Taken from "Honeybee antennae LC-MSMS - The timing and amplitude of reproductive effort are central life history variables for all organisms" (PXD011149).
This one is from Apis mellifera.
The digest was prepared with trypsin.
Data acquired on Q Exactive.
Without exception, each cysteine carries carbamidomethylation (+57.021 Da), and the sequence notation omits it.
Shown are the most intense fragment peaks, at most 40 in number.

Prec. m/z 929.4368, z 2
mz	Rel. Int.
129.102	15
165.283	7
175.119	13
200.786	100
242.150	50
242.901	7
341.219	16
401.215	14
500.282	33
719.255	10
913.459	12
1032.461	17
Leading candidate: IQVLEDQACEGDVPER [0.90]
Elemental formula: C76H124N22O30S; Precursor error: +0.9 ppm; Bond coverage: 5 of 15; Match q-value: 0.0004; Protein: Papilin isoform X2 (LOC413021, A0A7M7GU10); Position in protein: 499-514; Species: Apis mellifera; Neutral mass: 1856.859 Da; Order not shown by the fragments: I1-Q2, L4-D12, P14-E15
Fragment ions:
y1 175.119
b2 242.150
b3 341.219
y3 401.215
y4 500.282